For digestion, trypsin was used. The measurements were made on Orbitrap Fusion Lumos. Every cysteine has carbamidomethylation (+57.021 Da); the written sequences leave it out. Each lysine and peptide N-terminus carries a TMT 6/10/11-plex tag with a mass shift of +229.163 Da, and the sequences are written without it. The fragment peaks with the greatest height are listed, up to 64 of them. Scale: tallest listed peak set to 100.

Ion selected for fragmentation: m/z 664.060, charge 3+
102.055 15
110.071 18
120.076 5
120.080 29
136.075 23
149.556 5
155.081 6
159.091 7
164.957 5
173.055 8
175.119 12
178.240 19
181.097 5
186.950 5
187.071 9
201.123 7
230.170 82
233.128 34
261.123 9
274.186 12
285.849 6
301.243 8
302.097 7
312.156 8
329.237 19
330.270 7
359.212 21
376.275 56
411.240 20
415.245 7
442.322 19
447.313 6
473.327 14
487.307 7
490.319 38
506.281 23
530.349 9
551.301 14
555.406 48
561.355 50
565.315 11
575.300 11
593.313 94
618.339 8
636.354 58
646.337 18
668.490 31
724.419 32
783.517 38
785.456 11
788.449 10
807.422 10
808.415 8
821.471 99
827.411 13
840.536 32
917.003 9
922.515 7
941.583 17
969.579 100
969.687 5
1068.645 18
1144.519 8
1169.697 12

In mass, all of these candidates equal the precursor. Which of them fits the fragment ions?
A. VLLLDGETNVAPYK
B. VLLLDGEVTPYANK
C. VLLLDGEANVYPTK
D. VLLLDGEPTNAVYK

Answer: B, VLLLDGEVTPYANK.

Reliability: 99%
Peak annotations:
102.055: Imm-E
136.075: Imm-Y
173.055: int(DG)
187.071: int(GE)
201.123: int(VT)
230.170: intact tag
233.128: int(PY-CO)
261.123: int(PY)
301.243: a1
302.097: int(DGE)
329.237: b1
376.275: y1
411.240: y5 2+
442.322: b2
490.319: y2
555.406: b3
561.355: y3
668.490: b4
724.419: y4
783.517: b5
821.471: y5
840.536: b6
922.515: y6
941.583: a7
969.579: b7
1068.645: b8
1169.697: b9